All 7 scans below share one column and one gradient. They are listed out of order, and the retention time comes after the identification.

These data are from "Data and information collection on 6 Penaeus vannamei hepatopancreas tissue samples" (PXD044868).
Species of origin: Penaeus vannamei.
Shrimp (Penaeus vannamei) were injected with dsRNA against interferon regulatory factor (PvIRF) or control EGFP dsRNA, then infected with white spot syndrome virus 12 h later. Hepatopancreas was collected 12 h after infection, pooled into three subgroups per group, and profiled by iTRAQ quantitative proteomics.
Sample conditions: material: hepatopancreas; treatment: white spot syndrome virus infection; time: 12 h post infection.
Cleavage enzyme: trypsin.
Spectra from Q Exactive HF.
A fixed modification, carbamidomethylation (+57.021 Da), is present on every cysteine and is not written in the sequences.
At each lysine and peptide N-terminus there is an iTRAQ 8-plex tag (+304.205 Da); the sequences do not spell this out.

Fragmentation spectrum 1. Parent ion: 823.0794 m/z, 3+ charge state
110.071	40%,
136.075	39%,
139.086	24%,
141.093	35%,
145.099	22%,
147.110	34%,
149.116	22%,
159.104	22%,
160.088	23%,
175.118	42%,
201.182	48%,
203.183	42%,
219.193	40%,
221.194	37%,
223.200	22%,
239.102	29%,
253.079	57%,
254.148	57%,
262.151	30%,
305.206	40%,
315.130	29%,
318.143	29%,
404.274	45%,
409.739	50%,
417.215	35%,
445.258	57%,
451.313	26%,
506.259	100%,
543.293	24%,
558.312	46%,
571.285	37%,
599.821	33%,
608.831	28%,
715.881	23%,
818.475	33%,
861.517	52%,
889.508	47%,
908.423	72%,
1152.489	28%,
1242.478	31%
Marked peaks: {"y_1 +R": 175.118, "y_2 +S": 262.151, "y_7": 908.423, "y_9 +DE": 1152.489, "b_5": 818.475, "b_5^2": 409.739, "b_6 +A": 889.508, "b_6^2": 445.258, "b_8^2 +PE": 558.312, "b_9^2 +T": 608.831, "b_11^2 +VD": 715.881, "b_9-H2O^2": 599.821, "a_6": 861.517, "imm Y": 136.075}
Sequence: RATANAPETVDEPYAWESR
Conf.: secure
RT (min): 34.3

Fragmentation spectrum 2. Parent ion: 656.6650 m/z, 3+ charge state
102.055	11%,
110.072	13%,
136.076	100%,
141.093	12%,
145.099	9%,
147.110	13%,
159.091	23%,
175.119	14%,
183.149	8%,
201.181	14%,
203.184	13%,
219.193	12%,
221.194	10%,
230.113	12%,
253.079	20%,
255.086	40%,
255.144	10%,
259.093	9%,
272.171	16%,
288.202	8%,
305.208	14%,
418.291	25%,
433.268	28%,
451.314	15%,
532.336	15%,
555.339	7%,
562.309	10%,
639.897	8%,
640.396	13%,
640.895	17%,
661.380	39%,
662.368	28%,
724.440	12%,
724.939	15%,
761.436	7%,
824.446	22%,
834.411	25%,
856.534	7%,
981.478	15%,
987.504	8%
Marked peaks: {"y_1 +R": 175.119, "y_2 +P": 272.171, "y_5 +YNL": 662.368, "y_7 +GD": 834.411, "y_8 +F": 981.478, "b_1 +Q": 433.268, "b_2 +V": 532.336, "b_3 +E": 661.380, "b_4 +Y": 824.446, "b_5 +Y": 987.504, "y_2-NH3": 255.144, "imm E": 102.055, "imm Y": 136.076}
Sequence: QVEYYFGDYNLPR
Conf.: secure
RT (min): 48.3

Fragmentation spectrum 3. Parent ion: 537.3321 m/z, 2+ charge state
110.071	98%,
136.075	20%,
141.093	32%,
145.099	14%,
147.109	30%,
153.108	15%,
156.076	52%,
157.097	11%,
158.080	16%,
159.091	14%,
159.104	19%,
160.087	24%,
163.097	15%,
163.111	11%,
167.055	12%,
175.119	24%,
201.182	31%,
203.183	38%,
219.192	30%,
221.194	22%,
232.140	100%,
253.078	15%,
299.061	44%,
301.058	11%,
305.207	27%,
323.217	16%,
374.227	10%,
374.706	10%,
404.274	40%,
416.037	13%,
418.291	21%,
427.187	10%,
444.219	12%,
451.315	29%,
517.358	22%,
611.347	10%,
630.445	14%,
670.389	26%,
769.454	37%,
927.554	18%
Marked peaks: {"y_1 +R": 175.119, "y_2 +G": 232.140, "y_4 +PD": 444.219, "y_6 +LL": 670.389, "b_1 +V": 404.274, "b_2 +L": 517.358, "b_3 +L": 630.445, "y_4-NH3": 427.187}
Sequence: VLLPDGR
Conf.: secure
RT (min): 34.2

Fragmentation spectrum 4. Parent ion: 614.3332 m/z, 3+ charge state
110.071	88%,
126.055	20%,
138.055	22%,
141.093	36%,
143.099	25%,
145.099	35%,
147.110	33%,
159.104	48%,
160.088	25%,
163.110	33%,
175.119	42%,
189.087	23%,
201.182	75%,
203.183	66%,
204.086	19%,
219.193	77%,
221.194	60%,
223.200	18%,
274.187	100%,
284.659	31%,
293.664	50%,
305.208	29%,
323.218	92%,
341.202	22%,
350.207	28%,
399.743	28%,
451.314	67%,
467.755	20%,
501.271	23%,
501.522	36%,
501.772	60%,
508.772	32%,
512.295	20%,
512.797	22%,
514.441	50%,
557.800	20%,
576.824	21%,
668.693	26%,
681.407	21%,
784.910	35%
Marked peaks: {"y_1 +K": 451.314, "y_3 +TE": 681.407, "y_3^2": 341.202, "b_3^2 +GHS": 293.664, "b_4^2 +L": 350.207, "b_5^2 +V": 399.743, "b_3-H2O^2": 284.659, "imm H": 110.071}
Sequence: GHSLVTTCTEK
Conf.: probable
RT (min): 22.4

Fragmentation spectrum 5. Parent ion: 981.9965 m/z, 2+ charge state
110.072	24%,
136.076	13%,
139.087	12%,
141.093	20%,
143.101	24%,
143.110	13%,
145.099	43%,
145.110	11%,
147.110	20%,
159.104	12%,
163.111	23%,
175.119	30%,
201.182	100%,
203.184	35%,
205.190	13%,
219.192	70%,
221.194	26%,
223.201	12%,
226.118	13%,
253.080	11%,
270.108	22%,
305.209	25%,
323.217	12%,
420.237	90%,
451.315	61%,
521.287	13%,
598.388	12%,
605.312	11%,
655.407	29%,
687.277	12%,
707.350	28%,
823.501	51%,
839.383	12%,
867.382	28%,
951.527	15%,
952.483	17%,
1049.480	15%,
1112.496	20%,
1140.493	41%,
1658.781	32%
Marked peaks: {"y_1 +K": 451.315, "y_2 +F": 598.388, "y_3 +G": 655.407, "y_5 +PA": 823.501, "b_1 +D": 420.237, "b_2 +T": 521.287, "b_4 +GE": 707.350, "b_5 +C": 867.382, "b_7 +LC": 1140.493, "a_5": 839.383, "a_7": 1112.496, "int. PAG": 226.118, "tag ion": 305.209}
Sequence: DTGECLCPAGFK
Conf.: secure
RT (min): 35.0

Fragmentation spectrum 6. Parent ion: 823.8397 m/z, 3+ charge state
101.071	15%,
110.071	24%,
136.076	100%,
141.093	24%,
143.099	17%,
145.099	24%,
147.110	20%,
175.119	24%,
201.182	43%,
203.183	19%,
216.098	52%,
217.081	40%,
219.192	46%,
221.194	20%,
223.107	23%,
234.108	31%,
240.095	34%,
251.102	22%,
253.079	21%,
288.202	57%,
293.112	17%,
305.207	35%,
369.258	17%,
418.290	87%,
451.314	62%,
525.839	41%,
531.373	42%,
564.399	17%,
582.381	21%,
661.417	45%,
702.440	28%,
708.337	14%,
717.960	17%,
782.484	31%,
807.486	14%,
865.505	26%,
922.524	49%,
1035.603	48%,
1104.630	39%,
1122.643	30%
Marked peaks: {"y_1 +K": 451.314, "y_2 +I": 564.399, "y_4 +DQ": 807.486, "y_6 +EV": 1035.603, "b_1^2 +K": 369.258, "b_4^2 +LAE": 525.839, "b_5^2 +L": 582.381, "b_7^2 +TG": 661.417, "b_8^2 +I": 717.960, "b_9^2 +E": 782.484, "imm Q": 101.071}
Sequence: KLAELTGIEVDQIK
Conf.: secure
RT (min): 47.1

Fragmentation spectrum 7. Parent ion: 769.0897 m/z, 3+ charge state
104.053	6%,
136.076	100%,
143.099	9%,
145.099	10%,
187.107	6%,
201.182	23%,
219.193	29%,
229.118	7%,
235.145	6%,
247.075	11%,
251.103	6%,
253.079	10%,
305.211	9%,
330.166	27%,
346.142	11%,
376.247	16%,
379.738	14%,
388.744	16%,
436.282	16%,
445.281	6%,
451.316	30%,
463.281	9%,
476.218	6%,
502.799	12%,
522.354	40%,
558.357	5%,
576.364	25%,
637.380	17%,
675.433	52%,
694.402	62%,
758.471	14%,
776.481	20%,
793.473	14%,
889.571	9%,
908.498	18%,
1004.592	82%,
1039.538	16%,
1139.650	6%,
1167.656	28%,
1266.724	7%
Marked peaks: {"y_1 +K": 451.316, "y_2 +A": 522.354, "y_3 +D": 637.380, "y_4 +G": 694.402, "y_5 +V": 793.473, "y_6 +D": 908.498, "y_7 +M": 1039.538, "b_1 +A": 376.247, "b_2 +S": 463.281, "b_3 +L": 576.364, "b_4 +V": 675.433, "b_5 +T": 776.481, "b_6 +L": 889.571, "b_7 +D": 1004.592, "b_8 +Y": 1167.656, "b_9 +V": 1266.724, "b_3-H2O": 558.357, "b_5-H2O": 758.471, "int. LD": 229.118, "int. MD": 247.075, "int. TLD": 330.166, "int. VMD": 346.142, "imm M": 104.053, "imm Y": 136.076, "tag ion": 305.211}
Sequence: ASLVTLDYVMDVGDAK
Conf.: secure
RT (min): 54.2